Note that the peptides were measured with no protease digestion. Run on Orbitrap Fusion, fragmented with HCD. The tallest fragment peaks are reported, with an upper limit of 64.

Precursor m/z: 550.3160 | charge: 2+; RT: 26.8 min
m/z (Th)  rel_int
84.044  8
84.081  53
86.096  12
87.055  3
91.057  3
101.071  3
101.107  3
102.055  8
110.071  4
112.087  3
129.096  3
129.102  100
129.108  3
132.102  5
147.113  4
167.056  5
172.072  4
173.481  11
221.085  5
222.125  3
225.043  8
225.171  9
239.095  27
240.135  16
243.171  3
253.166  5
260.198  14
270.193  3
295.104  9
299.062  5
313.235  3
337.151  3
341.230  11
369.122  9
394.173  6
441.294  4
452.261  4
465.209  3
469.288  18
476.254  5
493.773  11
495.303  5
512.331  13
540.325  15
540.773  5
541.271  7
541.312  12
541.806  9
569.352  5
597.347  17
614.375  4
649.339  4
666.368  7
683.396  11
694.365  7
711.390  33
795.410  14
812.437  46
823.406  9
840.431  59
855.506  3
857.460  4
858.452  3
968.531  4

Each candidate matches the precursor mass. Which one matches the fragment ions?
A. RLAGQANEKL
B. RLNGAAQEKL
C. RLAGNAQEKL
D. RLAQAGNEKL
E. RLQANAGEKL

D: RLAQAGNEKL.

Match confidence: 0.99
Fragment matches: 132.102 is y1; 260.198 is y2; 270.193 is b2; 341.230 is b3; 469.288 is b4; 540.325 is b5; 597.347 is b6; 711.390 is b7; 840.431 is b8; 968.531 is b9; 243.171 is y2-17; 253.166 is b2-17; 452.261 is b4-17; 694.365 is b7-17; 823.406 is b8-17; 476.254 is b9-17^2+; 313.235 is a3; 441.294 is a4; 512.331 is a5; 569.352 is a6; 683.396 is a7; 812.437 is a8; 541.312 is prec-18^2+; 541.806 is prec-17^2+; 172.072 is internal GN; 84.044 is imm E-18; 84.081 is imm K-17; 86.096 is imm L/I; 87.055 is imm N; 101.071 is imm Q; 101.107 is imm K; 102.055 is imm E; 112.087 is imm R-17